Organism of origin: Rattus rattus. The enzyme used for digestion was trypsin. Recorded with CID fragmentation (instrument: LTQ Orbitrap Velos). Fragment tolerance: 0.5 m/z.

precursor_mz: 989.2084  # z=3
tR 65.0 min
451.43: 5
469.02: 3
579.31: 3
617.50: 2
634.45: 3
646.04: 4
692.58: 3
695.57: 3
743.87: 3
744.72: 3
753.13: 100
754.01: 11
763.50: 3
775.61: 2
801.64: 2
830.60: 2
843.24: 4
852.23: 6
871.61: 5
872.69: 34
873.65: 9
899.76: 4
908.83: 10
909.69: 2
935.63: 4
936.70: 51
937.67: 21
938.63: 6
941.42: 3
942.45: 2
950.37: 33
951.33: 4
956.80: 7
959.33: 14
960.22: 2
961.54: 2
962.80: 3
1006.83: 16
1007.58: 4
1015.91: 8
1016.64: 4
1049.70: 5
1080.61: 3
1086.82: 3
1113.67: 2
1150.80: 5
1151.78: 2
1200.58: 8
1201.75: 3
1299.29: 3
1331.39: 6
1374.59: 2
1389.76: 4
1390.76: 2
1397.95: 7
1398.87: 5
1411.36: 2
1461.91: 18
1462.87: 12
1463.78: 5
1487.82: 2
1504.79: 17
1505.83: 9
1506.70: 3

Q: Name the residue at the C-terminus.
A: The residue is lysine (K).

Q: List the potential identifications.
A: (+304.21)-SLEERENAGVDPTLTIPM(+15.99)IQK(+304.21)
Assignment confidence: confident

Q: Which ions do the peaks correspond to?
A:
y1 451.43
b3 634.45
b9(2+) 646.04
y3 692.58
b10(2+) 695.57
b11(2+) 753.13
b4 763.50
b14(2+) 908.83
y5 936.70
y5 iso1 937.67
b15(2+) 959.33
b16-H2O(2+) 1006.83
y6 1049.70
y7 1150.80
y7 iso1 1151.78
b10 1389.76
b10 iso1 1390.76
y10 1461.91
y10 iso1 1462.87
b11-NH3 1487.82
b11 1504.79
b11 iso1 1505.83

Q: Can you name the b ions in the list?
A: b3, b4, b9, b10, b11, b14 and b15.

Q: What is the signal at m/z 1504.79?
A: At m/z 1504.79 the ion is b11, which denotes the first 11 residues (SLEERENAGVD), charge 1+.

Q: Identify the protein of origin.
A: G-patch domain and KOW motifs-containing protein (Gpkow, G3V8Z3, Rattus norvegicus), residues 114 to 134.